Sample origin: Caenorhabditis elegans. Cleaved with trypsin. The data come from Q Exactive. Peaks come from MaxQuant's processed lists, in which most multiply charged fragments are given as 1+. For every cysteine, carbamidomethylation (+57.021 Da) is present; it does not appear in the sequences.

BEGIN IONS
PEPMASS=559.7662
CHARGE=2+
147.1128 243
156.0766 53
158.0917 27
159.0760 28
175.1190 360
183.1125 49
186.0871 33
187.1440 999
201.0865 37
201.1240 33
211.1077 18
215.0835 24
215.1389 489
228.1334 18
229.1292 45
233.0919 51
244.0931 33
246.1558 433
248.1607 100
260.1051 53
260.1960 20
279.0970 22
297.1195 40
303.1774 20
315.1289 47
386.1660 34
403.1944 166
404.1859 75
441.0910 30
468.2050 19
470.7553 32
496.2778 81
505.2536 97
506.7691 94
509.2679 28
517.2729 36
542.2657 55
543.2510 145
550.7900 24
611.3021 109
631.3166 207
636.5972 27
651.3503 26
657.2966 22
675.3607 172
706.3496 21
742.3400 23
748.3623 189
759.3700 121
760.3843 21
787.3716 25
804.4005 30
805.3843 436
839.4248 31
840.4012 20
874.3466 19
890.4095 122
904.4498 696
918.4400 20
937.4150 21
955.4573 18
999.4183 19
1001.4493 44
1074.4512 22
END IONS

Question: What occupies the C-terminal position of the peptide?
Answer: R, arginine.

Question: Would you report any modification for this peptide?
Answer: Modifications to report: none.

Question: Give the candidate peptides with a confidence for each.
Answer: EANEGLMQAR
Posterior probability: 99%

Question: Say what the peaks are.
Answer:
158.0917 y1-NH3
175.1190 y1
201.0865 b2
229.1292 y2-NH3
246.1558 y2
297.1195 b3-H2O
315.1289 b3
505.2536 y4
675.3607 y6
787.3716 y7-NH3
804.4005 y7
918.4400 y8

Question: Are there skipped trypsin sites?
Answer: Count: 0.